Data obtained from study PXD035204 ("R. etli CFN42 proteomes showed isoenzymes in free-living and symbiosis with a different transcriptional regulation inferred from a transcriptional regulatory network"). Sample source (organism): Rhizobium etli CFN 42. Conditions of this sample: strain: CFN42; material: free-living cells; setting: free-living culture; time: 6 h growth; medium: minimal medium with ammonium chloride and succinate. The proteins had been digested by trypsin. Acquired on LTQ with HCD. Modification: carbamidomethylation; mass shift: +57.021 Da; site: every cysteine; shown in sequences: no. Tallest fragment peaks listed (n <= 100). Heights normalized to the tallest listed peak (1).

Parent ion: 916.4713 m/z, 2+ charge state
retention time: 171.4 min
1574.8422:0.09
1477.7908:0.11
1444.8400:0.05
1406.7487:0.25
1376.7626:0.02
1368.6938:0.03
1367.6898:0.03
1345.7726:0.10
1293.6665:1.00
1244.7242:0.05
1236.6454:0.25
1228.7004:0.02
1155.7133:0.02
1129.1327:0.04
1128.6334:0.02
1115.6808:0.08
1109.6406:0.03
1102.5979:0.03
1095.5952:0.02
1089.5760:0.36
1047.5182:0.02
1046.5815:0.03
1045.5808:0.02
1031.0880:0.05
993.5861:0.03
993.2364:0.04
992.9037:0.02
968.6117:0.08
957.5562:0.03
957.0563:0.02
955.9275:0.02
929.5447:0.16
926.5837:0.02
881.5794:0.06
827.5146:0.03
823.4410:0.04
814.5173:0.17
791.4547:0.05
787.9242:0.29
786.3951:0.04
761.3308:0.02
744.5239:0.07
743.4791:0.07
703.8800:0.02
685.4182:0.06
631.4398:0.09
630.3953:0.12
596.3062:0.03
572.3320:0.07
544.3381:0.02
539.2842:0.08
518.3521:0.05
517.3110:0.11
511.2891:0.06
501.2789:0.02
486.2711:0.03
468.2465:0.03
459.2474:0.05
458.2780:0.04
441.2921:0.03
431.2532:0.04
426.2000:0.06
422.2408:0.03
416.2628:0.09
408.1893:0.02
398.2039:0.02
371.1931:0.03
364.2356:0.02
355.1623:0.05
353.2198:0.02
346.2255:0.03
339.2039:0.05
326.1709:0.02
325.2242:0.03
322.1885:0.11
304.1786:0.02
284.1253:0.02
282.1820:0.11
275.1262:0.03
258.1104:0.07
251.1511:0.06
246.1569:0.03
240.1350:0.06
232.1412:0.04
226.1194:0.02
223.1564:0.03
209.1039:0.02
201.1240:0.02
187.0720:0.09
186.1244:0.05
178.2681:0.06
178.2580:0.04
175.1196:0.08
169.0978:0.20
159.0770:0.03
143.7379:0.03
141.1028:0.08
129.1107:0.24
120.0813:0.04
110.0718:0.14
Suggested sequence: GEAPALGFCDALLTGLAR
Certainty: confident
Next best: none found
Modifications: only the fixed ones; Elemental formula: C80H130N22O25S; Calculated mass: 1830.9298 Da; Precursor error: -1.0 ppm; Matched intensity: 61%; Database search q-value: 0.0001
Labelled peaks: y1 175.1196, y2 246.1569, y4 416.2628, y5 517.3110, y6 630.3953, y7 743.4791, y8 814.5173, y9 929.5447, y10 1089.5760, y11 1236.6454, y12 1293.6665, y13 1406.7487, y13++ 703.8800, y14 1477.7908, y15 1574.8422, y15++ 787.9242, y16++ 823.4410, b2 187.0720, b3 258.1104, b4 355.1623, b5 426.2000, b6 539.2842, b7 596.3062, b5-H2O 408.1893, a2 159.0770, a5 398.2039, a6 511.2891, AP-CO internal 141.1028, AP internal 169.0978, APA internal 240.1350, PAL internal 282.1820, PALG internal 339.2039, APAL internal 353.2198, PALGF internal 486.2711, immonium F 120.0813